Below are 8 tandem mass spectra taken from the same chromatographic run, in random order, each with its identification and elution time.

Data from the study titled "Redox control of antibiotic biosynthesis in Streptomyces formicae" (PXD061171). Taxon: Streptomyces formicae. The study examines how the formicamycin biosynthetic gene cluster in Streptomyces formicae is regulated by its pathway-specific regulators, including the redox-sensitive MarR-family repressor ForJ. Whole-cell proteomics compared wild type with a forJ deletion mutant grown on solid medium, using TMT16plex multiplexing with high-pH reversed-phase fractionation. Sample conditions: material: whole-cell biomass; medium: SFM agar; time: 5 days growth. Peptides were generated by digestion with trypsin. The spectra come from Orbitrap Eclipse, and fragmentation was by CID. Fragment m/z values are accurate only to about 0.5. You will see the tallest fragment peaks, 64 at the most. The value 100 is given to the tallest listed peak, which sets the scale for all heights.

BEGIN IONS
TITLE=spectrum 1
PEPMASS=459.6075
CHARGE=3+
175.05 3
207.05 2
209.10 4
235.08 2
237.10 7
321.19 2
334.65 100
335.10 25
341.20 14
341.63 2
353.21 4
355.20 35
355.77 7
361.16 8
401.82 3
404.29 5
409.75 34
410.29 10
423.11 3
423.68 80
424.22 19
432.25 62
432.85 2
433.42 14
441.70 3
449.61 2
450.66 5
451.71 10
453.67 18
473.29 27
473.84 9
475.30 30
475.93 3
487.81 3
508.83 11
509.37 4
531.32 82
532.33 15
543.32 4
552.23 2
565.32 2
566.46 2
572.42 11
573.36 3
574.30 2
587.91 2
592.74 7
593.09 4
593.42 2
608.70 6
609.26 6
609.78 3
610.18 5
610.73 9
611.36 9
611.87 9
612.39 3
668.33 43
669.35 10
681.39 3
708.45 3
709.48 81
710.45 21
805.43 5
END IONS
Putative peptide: [TMTpro]-VAPHHVASVR
Confidence in the match: 0.99
Explained peaks: 175.05 is y1, 334.65 is y6^2, 355.20 is b4^2, 361.16 is y3, 404.29 is b1, 423.68 is b5^2, 432.25 is y4, 451.71 is y8^2, 453.67 is p-18^3, 473.29 is b6^2, 475.30 is b2, 508.83 is b7^2, 531.32 is y5, 532.33 is y5 13C, 572.42 is b3, 573.36 is b3 13C, 668.33 is y6, 669.35 is y6 13C, 709.48 is b4, 710.45 is b4 13C, 805.43 is y7
RT (min): 33.7

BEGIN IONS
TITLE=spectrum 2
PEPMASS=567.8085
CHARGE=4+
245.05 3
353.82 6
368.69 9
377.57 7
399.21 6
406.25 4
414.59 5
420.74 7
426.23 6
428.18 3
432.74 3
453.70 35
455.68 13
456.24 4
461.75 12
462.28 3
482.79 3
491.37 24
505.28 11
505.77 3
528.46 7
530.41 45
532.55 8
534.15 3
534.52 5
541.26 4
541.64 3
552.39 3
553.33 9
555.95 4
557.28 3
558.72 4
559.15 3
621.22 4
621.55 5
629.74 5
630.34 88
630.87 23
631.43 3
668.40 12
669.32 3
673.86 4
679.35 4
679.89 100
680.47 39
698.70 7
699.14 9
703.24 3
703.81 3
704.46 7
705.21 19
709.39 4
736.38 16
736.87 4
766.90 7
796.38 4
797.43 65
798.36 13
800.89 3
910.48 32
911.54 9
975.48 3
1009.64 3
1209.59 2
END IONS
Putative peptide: [TMTpro]-TFDEIVEAHADK[TMTpro]ER
Confidence in the match: 0.99
Explained peaks: 368.69 is y3^2, 406.25 is b1, 426.23 is y4^2, 453.70 is y9^3, 455.68 is b5^2, 461.75 is y5^2, 491.37 is y10^3, 505.28 is b6^2, 530.41 is y6^2, 553.33 is b2, 630.34 is y8^2, 668.40 is b3, 669.32 is b3 13C, 673.86 is b9^2, 679.89 is y9^2, 699.14 is b13^3, 709.39 is b10^2, 736.38 is y3 or y10^2, 766.90 is b11^2, 797.43 is b4, 798.36 is b4 13C, 800.89 is y11^2, 910.48 is b5, 911.54 is b5 13C, 1009.64 is b6, 1209.59 is b8
RT (min): 65.2

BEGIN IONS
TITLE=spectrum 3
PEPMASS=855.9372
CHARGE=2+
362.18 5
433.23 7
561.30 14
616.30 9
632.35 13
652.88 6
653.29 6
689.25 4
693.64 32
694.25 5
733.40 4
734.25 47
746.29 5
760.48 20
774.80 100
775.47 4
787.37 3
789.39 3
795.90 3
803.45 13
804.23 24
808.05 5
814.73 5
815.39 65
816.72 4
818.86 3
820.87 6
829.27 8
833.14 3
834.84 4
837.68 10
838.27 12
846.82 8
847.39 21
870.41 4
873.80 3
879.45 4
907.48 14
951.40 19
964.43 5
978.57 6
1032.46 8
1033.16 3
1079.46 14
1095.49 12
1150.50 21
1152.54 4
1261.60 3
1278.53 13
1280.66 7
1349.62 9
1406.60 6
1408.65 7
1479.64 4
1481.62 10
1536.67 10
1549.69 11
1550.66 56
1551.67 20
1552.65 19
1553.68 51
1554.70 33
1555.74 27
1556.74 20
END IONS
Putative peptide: [TMTpro]-GAQAQFGMGQQGAR
Confidence in the match: 0.99
Explained peaks: 362.18 is b1, 433.23 is b2, 561.30 is b3, 616.30 is y6, 632.35 is b4, 760.48 is b5, 787.37 is y8-17, 804.23 is y8, 846.82 is p-18^2, 879.45 is a6, 907.48 is b6, 951.40 is y9, 964.43 is b7, 1079.46 is y10, 1095.49 is b8, 1150.50 is y11, 1152.54 is b9, 1261.60 is y12-17, 1278.53 is y12, 1280.66 is b10, 1349.62 is y13, 1408.65 is b11, 1536.67 is b13
RT (min): 49.1

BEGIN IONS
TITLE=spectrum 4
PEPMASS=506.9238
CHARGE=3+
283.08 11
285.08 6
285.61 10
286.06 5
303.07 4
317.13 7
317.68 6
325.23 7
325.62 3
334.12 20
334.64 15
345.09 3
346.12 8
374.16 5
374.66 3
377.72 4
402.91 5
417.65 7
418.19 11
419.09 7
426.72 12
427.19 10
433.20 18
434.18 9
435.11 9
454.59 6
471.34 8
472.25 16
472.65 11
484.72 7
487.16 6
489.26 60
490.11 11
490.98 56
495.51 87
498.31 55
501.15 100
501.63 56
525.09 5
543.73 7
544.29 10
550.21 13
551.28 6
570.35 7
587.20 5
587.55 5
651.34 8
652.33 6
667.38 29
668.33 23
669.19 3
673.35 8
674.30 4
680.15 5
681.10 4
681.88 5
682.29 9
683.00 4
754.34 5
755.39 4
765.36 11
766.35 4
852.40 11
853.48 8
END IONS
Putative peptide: [TMTpro]-SSATNSPHSGNR
Confidence in the match: 0.99
Explained peaks: 285.61 is y5^2, 334.12 is y6^2, 346.12 is y3, 377.72 is y7^2, 426.72 is b6^2, 433.20 is y4, 501.15 is p-18^3, 543.73 is b8^2, 550.21 is b3, 551.28 is b3 13C, 570.35 is y5, 651.34 is b4, 667.38 is y6, 754.34 is y7, 765.36 is b5, 766.35 is b5 13C, 852.40 is b6
RT (min): 20.2

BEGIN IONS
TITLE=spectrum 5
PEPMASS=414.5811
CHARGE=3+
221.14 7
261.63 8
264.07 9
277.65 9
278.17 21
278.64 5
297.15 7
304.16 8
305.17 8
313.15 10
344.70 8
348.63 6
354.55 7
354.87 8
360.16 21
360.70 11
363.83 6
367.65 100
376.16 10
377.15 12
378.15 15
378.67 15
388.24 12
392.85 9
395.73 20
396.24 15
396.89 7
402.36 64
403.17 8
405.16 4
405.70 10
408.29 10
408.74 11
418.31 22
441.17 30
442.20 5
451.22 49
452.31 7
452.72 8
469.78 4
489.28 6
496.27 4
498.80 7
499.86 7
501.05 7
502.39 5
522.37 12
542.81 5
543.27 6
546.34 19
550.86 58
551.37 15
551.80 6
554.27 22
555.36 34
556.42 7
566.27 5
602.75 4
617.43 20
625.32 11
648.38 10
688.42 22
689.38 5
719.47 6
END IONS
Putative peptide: [TMTpro]-AIGAALHER
Confidence in the match: 0.99
Explained peaks: 277.65 is y4^2, 304.16 is y2, 313.15 is y5^2, 344.70 is b5^2, 348.63 is y6^2, 376.16 is b1, 377.15 is y7^2, 408.74 is p-18^3, 441.17 is y3, 442.20 is y3 13C, 469.78 is b7^2, 489.28 is b2, 546.34 is b3, 554.27 is y4, 617.43 is b4, 625.32 is y5, 688.42 is b5, 689.38 is b5 13C
RT (min): 50.4

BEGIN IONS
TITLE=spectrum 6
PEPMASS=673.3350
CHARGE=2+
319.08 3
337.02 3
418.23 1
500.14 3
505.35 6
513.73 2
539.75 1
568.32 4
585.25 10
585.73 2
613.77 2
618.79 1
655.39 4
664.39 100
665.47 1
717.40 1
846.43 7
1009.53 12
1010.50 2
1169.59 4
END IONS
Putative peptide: [TMTpro]-IIDAEYC[Carbamidomethyl]GT
Confidence in the match: 0.99
Explained peaks: 319.08 is y3-18, 337.02 is y3, 418.23 is b1, 500.14 is y4, 585.25 is b7^2, 664.39 is p-18^2, 717.40 is b4, 846.43 is b5, 1009.53 is b6, 1010.50 is b6 13C, 1169.59 is b7
RT (min): 67.7

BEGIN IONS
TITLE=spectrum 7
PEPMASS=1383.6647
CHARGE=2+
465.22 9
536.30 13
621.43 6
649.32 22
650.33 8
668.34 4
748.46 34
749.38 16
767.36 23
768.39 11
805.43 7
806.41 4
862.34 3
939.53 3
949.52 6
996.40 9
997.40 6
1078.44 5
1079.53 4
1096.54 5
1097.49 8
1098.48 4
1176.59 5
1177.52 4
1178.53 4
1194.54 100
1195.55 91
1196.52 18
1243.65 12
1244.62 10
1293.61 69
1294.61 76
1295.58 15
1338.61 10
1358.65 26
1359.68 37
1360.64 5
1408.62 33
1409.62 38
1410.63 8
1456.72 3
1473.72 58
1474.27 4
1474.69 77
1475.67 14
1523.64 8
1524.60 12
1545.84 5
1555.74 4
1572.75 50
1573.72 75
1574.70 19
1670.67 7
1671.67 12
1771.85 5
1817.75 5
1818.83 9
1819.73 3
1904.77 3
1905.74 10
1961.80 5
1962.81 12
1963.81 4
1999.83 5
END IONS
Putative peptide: [TMTpro]-C[Carbamidomethyl]ALVGGSFFDDVPTGGDVYC[Carbamidomethyl]VAR
Confidence in the match: 0.99
Explained peaks: 465.22 is b1, 536.30 is b2, 621.43 is a3, 649.32 is b3, 668.34 is y5, 748.46 is b4, 767.36 is y6, 768.39 is y6 13C, 805.43 is b5, 806.41 is b5 13C, 862.34 is b6, 939.53 is y8, 949.52 is b7, 996.40 is y9, 997.40 is y9 13C, 1078.44 is b8-18, 1096.54 is b8, 1097.49 is y10, 1098.48 is y10 13C, 1176.59 is y11-18, 1194.54 is y11, 1195.55 is y11 13C, 1243.65 is b9, 1244.62 is b9 13C, 1293.61 is y12, 1358.65 is b10, 1408.62 is y13, 1473.72 is b11, 1523.64 is y14, 1555.74 is b12-17, 1572.75 is b12, 1670.67 is y15, 1817.75 is y16, 1904.77 is y17, 1961.80 is y18, 1999.83 is b17
RT (min): 90.5

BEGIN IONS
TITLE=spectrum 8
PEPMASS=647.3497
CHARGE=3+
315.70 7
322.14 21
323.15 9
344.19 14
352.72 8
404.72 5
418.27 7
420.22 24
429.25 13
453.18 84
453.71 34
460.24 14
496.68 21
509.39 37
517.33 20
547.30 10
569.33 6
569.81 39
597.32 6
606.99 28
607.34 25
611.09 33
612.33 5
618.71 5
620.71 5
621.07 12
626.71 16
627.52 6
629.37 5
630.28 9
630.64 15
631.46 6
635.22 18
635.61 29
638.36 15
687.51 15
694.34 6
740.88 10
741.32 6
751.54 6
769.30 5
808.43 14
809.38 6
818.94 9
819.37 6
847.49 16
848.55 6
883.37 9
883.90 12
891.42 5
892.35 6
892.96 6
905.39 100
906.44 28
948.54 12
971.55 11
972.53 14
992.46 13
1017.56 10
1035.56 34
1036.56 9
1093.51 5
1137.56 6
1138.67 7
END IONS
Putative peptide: [TMTpro]-LVLGC[Carbamidomethyl]TSPGGPHGVER
Confidence in the match: 0.99
Explained peaks: 404.72 is y8^2, 418.27 is b1, 453.18 is y9^2, 460.24 is y4, 496.68 is y10^2, 517.33 is b2, 547.30 is y11^2, 597.32 is y5, 687.51 is b4, 694.34 is y6, 740.88 is b12^2, 769.30 is b13^2, 808.43 is y8, 809.38 is y8 13C, 818.94 is b14^2, 847.49 is b5, 848.55 is b5 13C, 883.90 is b15^2, 905.39 is y9, 906.44 is y9 13C, 948.54 is b6, 992.46 is y10, 1017.56 is b7-18, 1035.56 is b7, 1036.56 is b7 13C, 1093.51 is y11
RT (min): 60.5